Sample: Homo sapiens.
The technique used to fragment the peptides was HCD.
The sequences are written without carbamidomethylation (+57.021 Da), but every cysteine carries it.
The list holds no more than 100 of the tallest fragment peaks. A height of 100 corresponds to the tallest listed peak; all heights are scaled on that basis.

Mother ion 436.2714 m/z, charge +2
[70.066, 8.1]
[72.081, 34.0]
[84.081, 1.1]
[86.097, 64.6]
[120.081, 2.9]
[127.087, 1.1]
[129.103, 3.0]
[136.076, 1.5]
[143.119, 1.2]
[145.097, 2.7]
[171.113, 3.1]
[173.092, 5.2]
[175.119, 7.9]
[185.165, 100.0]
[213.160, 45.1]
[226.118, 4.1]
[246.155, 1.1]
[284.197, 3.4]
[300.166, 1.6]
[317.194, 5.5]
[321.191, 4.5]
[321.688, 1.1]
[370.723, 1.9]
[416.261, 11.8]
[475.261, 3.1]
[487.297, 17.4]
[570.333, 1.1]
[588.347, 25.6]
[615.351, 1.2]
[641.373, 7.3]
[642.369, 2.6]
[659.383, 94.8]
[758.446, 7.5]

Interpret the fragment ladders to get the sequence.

The precursor's neutral mass is 870.528 Da, given m/z 436.2714 and charge 2+.

We read the y series from the C-terminus, starting from water plus a proton (19.018):
y1 175.119: +156.101 = R
y2 246.155: +71.036 = A
y3 317.194: +71.039 = A
y4 416.261: +99.067 = V
y5 487.297: +71.036 = A
y6 588.347: +101.050 = T
y7 659.383: +71.036 = A
y8 758.446: +99.063 = V
Mass difference, last y ion to MH+: 113.09 = L/I

b series, read from the N-terminus, starting from a proton (1.007):
b2 213.160: +212.153 = possibly L/I + V
b3 284.197: +71.037 = A

We match the spectrum to LVATAVAAR, calculated mass 870.529 Da. The mass differences alone cannot distinguish L from I.

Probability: 0.99
Ions assigned:
mz,ion
72.081,immonium V
86.097,immonium L/I
143.119,int VA-CO
145.097,int AT-CO
171.113,int VA
173.092,int AT
175.119,y1
185.165,a2
213.160,b2
246.155,y2
284.197,b3
300.166,y3-NH3
317.194,y3
321.191,y7-H2O(2+)
370.723,y8-H2O(2+)
416.261,y4
487.297,y5
570.333,y6-H2O
588.347,y6
641.373,y7-H2O
659.383,y7
758.446,y8